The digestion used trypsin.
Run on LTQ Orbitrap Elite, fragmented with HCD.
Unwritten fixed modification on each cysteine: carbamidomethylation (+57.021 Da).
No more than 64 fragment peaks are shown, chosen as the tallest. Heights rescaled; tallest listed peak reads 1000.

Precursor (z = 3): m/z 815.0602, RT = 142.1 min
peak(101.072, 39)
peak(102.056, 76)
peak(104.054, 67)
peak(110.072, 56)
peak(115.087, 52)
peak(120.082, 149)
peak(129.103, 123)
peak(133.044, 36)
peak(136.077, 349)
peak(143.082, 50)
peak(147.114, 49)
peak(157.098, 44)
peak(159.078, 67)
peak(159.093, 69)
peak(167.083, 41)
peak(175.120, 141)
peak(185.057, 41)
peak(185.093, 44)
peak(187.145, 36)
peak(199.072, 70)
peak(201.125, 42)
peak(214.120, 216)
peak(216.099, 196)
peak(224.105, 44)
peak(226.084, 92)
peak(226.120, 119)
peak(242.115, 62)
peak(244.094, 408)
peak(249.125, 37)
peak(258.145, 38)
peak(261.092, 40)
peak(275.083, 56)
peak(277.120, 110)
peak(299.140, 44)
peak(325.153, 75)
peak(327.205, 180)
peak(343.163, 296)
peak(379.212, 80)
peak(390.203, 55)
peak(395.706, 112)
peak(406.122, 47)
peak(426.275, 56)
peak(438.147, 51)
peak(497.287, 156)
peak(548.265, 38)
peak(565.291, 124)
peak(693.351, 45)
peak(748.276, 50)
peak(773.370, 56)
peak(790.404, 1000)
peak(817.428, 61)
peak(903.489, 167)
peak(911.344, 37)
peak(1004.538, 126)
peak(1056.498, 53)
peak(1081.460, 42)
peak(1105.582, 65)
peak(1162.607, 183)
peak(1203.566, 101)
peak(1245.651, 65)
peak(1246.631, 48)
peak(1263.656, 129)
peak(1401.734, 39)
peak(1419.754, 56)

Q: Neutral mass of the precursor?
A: Result 2442.159 Da; calc: (m/z − 1.00728) × 3.

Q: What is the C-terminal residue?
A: Arginine, R.

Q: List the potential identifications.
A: NEVMNCYLGVTGTTLPQWGFR
Confidence in the match: almost certain
Alternative assignments: none found

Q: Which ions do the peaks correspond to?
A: immonium Q (101.072) | immonium E (102.056) | immonium M (104.054) | immonium F (120.082) | GV-28 internal (129.103) | immonium C(cam) (133.044) | immonium Y (136.077) | GV internal (157.098) | TG internal (159.078) | immonium W (159.093) | y1 (175.120) | VT internal (201.125) | a2 (216.099) | b2-18 (226.084) | PQ internal (226.120) | b2 (244.094) | GVT internal (258.145) | NC internal (275.083) | b3-18 (325.153) | b3 (343.163) | y3 (379.212) | y6^2 (395.706) | MNC internal (406.122) | NCY internal (438.147) | y4-17 (548.265) | y4 (565.291) | y5 (693.351) | b6 (748.276) | y6-17 (773.370) | y6 (790.404) | y7 (903.489) | b7 (911.344) | y8 (1004.538) | b9 (1081.460) | y9 (1105.582) | y10 (1162.607) | y11-18 (1245.651) | y11-17 (1246.631) | y11 (1263.656) | y13-18 (1401.734) | y13 (1419.754)

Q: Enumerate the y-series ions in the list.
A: y1, y3, y4, y5, y6, y7, y8, y9, y10, y11 and y13.